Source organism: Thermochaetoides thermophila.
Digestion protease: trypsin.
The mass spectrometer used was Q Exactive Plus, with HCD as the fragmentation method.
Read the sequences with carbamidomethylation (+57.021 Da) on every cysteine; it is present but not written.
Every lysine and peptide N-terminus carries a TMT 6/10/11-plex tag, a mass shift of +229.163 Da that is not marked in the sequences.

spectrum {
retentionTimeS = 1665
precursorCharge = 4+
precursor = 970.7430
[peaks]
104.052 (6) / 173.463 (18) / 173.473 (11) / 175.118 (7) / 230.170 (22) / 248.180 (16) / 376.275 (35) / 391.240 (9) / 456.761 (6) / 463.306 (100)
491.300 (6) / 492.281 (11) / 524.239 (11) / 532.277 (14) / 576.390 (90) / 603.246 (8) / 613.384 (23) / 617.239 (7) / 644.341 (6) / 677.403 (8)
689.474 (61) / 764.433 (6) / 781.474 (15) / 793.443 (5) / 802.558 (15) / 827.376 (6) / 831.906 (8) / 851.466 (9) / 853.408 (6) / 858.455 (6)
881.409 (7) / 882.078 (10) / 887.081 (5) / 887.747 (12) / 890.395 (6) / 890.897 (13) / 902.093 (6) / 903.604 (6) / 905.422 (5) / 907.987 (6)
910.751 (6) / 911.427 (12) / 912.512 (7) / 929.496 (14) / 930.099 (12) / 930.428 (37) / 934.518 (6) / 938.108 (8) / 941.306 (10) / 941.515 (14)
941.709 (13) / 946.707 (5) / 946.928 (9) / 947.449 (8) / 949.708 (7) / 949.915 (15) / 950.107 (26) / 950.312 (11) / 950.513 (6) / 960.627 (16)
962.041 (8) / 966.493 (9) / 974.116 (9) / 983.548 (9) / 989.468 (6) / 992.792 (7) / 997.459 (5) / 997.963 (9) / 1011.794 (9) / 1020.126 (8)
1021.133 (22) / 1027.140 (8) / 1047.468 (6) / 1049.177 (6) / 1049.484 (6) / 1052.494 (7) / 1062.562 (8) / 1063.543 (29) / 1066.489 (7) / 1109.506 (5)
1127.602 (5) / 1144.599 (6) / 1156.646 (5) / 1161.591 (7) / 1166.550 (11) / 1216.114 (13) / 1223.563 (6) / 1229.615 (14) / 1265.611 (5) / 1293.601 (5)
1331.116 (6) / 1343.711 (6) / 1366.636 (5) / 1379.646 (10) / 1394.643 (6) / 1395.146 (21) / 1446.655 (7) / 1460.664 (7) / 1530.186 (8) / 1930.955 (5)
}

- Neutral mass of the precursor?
  With 1.00728 as the proton mass, (m/z − 1.00728) × 4 = 3878.943 Da.

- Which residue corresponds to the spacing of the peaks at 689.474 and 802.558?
  With a residue mass of 113.084, leucine or isoleucine (L/I) matches the gap of 113.084.

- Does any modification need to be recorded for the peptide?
  None to report.

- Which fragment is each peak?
  y2 = 463.306, y3 = 576.390, y4 = 689.474, b25+++ = 930.428, y1 = 376.275, tag ion = 230.170, b25++ = 1395.146, y7 = 960.627, y5 = 802.558, b13++ = 890.897, b24+++ = 911.427, b23+++ = 887.747, b18++ = 1166.550, b7++ = 524.239, b15++ = 997.963, b26+++ = 974.116, precursor-NH3++++ = 966.493, b14++ = 947.449, b26++ = 1460.664, b16++ = 1066.489, immonium M = 104.052, y6 = 903.604, b7 = 1047.468, b20++ = 1223.563, y18-H2O++ = 934.518, b23++ = 1331.116, b22-H2O++ = 1293.601, b24++ = 1366.636

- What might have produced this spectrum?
  REAEGCDCLQGFQITHSLGGGTGAGMGTLLISK
Assignment confidence: 0.99
Other possibilities: nothing close

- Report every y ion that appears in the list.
  y1, y2, y3, y4, y5, y6 and y7.